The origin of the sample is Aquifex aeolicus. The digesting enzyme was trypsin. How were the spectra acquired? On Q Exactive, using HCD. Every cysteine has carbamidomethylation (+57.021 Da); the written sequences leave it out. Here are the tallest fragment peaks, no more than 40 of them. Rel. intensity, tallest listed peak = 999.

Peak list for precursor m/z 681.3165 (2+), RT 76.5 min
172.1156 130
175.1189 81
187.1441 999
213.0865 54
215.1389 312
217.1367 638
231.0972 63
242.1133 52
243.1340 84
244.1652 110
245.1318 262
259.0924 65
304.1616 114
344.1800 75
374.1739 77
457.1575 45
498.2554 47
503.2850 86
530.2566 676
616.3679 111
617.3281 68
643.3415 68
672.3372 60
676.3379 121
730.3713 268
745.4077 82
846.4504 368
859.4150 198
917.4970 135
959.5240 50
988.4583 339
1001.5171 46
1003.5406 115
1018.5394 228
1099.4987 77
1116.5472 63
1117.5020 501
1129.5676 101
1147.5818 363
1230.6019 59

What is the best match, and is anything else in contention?
MLEEESIPEER, probability 99%

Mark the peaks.
  175.1189 y1
  215.1389 internal LE-28
  217.1367 a2
  231.0972 internal EE-28
  243.1340 internal LE
  245.1318 b2
  259.0924 internal EE
  304.1616 y2
  374.1739 b3
  530.2566 y4
  643.3415 y5
  730.3713 y6
  859.4150 y7
  988.4583 y8
  1099.4987 y9-18
  1117.5020 y9

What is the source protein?
NADH dehydrogenase I chain M (nuoM1, O67341), residues 432 to 442.